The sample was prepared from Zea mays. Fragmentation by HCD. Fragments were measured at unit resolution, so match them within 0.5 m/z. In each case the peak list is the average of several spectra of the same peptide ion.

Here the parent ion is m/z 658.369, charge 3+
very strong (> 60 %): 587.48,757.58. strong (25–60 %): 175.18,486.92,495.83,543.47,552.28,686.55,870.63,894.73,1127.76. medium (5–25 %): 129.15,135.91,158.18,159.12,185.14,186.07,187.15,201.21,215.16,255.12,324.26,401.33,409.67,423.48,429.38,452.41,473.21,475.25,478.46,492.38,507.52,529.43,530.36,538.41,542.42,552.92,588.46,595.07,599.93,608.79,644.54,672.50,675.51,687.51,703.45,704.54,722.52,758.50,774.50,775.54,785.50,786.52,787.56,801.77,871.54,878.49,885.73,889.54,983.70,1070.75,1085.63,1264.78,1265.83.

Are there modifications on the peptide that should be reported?
No, nothing to report.

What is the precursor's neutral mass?
By the relation M = (m/z − 1.00728) × 3, M is 1972.085 Da.

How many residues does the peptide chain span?
19 residues in total.

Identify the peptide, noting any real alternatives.
- NASVHSIHGSLLAVGELLR - high

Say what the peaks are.
158.18: a2 or y1-17
175.18: y1
186.07: b2
201.21: y3^2+
255.12: b5^2+ or b3-18
401.33: y3
452.41: b9^2+
486.92: b10-18^2+
492.38: y9^2+ or b5-17
495.83: b10^2+
543.47: b11-18^2+
552.28: b11^2+
587.48: y5
588.46: y5 isotope
599.93: b12-18^2+
608.79: b12^2+
644.54: b13^2+
686.55: y6
687.51: y6 isotope
722.52: b15^2+
757.58: y7
758.50: y7 isotope
801.77: y15^2+
870.63: y8
871.54: y8 isotope
885.73: y17-18^2+
894.73: y17^2+
983.70: y9
1070.75: y10
1085.63: b11-18
1127.76: y11
1264.78: y12
1265.83: y12 isotope

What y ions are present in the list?
y1, y3, y5, y6, y7, y8, y9, y10, y11, y12, y15 and y17.